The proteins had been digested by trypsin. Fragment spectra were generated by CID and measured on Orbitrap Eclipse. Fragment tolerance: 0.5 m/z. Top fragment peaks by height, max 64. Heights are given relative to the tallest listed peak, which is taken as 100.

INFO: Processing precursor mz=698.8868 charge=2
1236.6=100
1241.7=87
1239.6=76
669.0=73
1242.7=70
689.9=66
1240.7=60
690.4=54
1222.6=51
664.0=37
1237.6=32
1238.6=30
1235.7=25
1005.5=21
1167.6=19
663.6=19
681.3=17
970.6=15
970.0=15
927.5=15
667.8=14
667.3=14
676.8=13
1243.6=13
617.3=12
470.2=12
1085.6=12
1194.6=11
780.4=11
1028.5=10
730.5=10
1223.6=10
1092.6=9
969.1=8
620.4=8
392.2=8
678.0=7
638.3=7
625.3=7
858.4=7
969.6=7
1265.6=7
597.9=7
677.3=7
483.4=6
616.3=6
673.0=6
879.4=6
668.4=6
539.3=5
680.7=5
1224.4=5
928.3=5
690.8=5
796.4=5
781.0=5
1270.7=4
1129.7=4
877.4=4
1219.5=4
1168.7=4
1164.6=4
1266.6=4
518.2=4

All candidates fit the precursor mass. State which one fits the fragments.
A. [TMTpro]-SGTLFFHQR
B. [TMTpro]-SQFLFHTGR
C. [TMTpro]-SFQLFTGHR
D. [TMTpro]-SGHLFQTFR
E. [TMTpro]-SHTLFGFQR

Answer: C, [TMTpro]-SFQLFTGHR.

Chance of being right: 99%
Fragment assignments:
m/z 392.2: b1+
m/z 470.2: y4+
m/z 539.3: b2+
m/z 617.3: y5+
m/z 667.3: b3+
m/z 689.9: parent-H2O++
m/z 730.5: y6+
m/z 780.4: b4+
m/z 858.4: y7+
m/z 927.5: b5+
m/z 1005.5: y8+
m/z 1028.5: b6+
m/z 1085.6: b7+
m/z 1222.6: b8+
m/z 1223.6: b8+ isotope